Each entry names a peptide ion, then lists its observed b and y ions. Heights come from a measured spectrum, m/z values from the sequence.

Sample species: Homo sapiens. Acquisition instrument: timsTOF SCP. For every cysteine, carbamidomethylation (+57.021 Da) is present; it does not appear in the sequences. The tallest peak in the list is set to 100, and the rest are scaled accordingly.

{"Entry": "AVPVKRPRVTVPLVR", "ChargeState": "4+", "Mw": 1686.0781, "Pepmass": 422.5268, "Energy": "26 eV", "peaks": [[242.67, 83, "y4^2"], [387.27, 35, "y3"], [484.32, 100, "y4"], [495.33, 72, "b5"], [518.83, 90, "y9^2"], [583.39, 26, "y5"], [684.44, 50, "y6"], [707.46, 52, "b13^2"]]}

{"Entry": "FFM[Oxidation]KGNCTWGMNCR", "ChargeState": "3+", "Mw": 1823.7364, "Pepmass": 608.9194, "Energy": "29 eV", "peaks": [[295.14, 28, "b2"], [335.15, 29, "y2"], [371.17, 38, "b6^2"], [412.17, 46, "y6^2"], [442.18, 6, "b3"], [449.19, 34, "y3"], [451.19, 33, "b7^2"], [462.69, 14, "y7^2"], [542.71, 36, "y8^2"], [570.27, 13, "b4"], [580.23, 35, "y4"], [637.25, 100, "y5"], [692.29, 37, "y11^2"], [741.34, 14, "b6"], [765.81, 4, "y12^2"], [823.33, 25, "y6"], [839.34, 22, "y13^2"], [924.38, 15, "y7"], [1002.42, 12, "b8"]]}

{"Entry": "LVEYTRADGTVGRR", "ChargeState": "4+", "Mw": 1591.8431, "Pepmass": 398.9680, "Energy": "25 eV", "peaks": [[294.68, 73, "y5^2"], [323.19, 100, "y6^2"], [380.71, 73, "y7^2"], [388.24, 31, "y3"], [416.23, 33, "y8^2"], [417.23, 46, "b7^2"], [487.31, 41, "y4"], [494.28, 82, "y9^2"], [544.80, 30, "y10^2"], [588.36, 27, "y5"], [603.31, 41, "b11^2"], [626.33, 58, "y11^2"], [645.38, 22, "y6"], [690.85, 34, "y12^2"], [740.39, 24, "y13^2"]]}

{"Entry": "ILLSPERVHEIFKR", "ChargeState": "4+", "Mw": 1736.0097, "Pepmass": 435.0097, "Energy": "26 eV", "peaks": [[450.28, 49, "y3"], [542.82, 96, "y8^2"], [563.37, 97, "y4"], [655.87, 100, "y10^2"], [692.41, 65, "y5"], [699.39, 74, "y11^2"], [755.93, 97, "y12^2"], [809.49, 26, "b7"], [829.47, 12, "y6"], [928.54, 12, "y7"]]}

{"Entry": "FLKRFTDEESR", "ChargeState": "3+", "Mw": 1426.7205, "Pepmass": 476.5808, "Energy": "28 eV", "peaks": [[261.16, 14, "b2"], [262.15, 54, "y2"], [391.19, 37, "y3"], [397.24, 35, "b6^2"], [442.19, 35, "y7^2"], [519.27, 22, "b8^2"], [520.24, 39, "y4"], [520.24, 9, "y8^2"], [584.29, 100, "y9^2"], [627.31, 20, "b10^2"], [635.26, 7, "y5"], [640.83, 59, "y10^2"], [692.42, 13, "b5"], [736.31, 7, "y6"], [883.38, 7, "y7"]]}

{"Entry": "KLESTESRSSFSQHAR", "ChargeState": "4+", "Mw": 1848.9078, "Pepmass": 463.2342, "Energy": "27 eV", "peaks": [[383.21, 38, "y3"], [460.22, 8, "y8^2"], [511.27, 33, "y4"], [538.27, 55, "y9^2"], [581.79, 46, "y10^2"], [598.31, 42, "y5"], [670.33, 20, "b12^2"], [696.83, 100, "y12^2"], [740.35, 82, "y13^2"], [804.87, 54, "y14^2"], [832.41, 17, "y7"], [919.44, 27, "y8"]]}

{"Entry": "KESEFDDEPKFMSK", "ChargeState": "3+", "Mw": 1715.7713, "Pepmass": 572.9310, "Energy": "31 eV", "peaks": [[234.14, 30, "y2"], [258.14, 38, "b2"], [365.19, 54, "y3"], [369.20, 13, "y6^2"], [426.17, 28, "b7^2"], [474.22, 29, "b4"], [491.24, 24, "y8^2"], [512.25, 51, "y4"], [548.75, 32, "y9^2"], [603.27, 24, "b10^2"], [621.29, 32, "b5"], [622.29, 40, "y10^2"], [640.35, 29, "y5"], [676.80, 29, "b11^2"], [686.81, 28, "y11^2"], [730.32, 35, "y12^2"], [736.31, 13, "b6"], [737.40, 100, "y6"], [794.85, 34, "y13^2"], [851.34, 11, "b7"], [866.44, 29, "y7"], [980.38, 5, "b8"], [981.47, 27, "y8"]]}